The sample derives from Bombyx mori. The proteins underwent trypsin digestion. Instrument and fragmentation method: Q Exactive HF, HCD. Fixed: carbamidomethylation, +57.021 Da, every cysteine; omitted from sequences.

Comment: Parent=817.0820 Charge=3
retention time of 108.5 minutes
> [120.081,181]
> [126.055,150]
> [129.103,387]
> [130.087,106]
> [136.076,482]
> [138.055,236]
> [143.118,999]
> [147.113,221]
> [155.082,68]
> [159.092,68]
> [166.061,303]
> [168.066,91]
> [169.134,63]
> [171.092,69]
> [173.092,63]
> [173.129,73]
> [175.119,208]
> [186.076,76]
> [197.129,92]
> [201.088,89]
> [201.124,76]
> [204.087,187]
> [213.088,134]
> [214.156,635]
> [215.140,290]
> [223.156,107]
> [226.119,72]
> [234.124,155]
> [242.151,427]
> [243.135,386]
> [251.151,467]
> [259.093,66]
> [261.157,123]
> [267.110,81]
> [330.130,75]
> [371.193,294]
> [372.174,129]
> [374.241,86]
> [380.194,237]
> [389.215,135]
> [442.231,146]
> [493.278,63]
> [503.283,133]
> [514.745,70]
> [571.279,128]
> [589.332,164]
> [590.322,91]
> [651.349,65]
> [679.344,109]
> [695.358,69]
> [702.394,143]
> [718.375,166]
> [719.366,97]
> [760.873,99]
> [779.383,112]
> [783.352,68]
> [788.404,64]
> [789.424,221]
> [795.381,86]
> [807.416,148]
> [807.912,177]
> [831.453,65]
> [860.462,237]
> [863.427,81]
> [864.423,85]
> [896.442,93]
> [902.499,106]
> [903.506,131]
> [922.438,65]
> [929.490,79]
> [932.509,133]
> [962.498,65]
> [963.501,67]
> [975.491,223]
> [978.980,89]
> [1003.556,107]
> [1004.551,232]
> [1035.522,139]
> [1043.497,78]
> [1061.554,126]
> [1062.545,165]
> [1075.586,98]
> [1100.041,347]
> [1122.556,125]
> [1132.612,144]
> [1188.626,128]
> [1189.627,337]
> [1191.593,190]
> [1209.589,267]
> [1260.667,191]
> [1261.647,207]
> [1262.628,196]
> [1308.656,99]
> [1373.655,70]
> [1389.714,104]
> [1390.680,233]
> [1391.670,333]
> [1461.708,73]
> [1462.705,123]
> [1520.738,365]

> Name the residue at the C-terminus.
R = arginine.

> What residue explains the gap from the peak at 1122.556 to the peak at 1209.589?
The gap is 87.033, which matches serine (S), residue mass 87.032.

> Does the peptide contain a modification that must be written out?
Negative.

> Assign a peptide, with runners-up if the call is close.
IHEILEGHPDVSFDASGAQATVR (confidence 0.99)

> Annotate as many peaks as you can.
120.081 -> immonium F, 175.119 -> y1+, 223.156 -> a2+, 251.151 -> b2+, 380.194 -> b3+, 493.278 -> b4+, 702.394 -> y7+, 760.873 -> y15++, 779.383 -> y22+++, 789.424 -> y8+, 795.381 -> b14++, 860.462 -> y9+, 922.438 -> y18++, 929.490 -> b8+, 975.491 -> y10+, 978.980 -> y19++, 1035.522 -> y20++, 1100.041 -> y21++, 1122.556 -> y11+, 1209.589 -> y12+, 1308.656 -> y13+, 1520.738 -> y15+
Probably co-isolated: LEEAGGATSAQIELNK, 2+, precursor 815.93. Ions: 147.113 -> y1+, 243.135 -> b2+, 261.157 -> y2+, 374.241 -> y3+, 503.283 -> y4+, 902.499 -> y8+, 1188.626 -> y12+